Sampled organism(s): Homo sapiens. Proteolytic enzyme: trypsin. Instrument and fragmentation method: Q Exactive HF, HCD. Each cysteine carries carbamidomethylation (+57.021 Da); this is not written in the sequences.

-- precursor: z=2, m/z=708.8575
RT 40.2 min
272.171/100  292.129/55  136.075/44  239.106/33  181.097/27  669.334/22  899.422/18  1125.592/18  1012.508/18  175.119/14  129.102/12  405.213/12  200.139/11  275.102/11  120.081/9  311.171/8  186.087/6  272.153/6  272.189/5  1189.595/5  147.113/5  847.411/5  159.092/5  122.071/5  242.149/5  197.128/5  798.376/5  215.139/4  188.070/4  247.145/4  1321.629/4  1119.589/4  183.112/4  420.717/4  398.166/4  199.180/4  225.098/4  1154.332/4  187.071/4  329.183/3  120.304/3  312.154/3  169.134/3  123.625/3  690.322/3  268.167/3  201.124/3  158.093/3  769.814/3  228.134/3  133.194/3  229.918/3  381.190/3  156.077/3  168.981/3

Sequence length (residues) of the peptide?
12 residues.

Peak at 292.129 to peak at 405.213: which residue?
Between the peaks lies a gap of 113.084, matching leucine or isoleucine (L/I), for which the residue mass is 113.084.

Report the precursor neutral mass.
Mass (neutral) 1415.700 Da, computed as (m/z − 1.00728) × 2.

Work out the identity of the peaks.
136.075 is immonium Y; 158.093 is y1-NH3; 175.119 is y1; 186.087 is int(NA); 187.071 is int(AD); 197.128 is int(LT-H2O); 215.139 is int(LT); 242.149 is int(QI); 272.171 is y2; 275.102 is b2-NH3; 292.129 is b2; 398.166 is int(PNAD); 405.213 is b3; 669.334 is y6; 798.376 is y7; 899.422 is y8; 1012.508 is y9; 1125.592 is y10

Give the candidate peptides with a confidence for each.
{"YQILTEPNADPR": "almost certain, 99%"}

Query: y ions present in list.
y1, y2, y6, y7, y8, y9 and y10.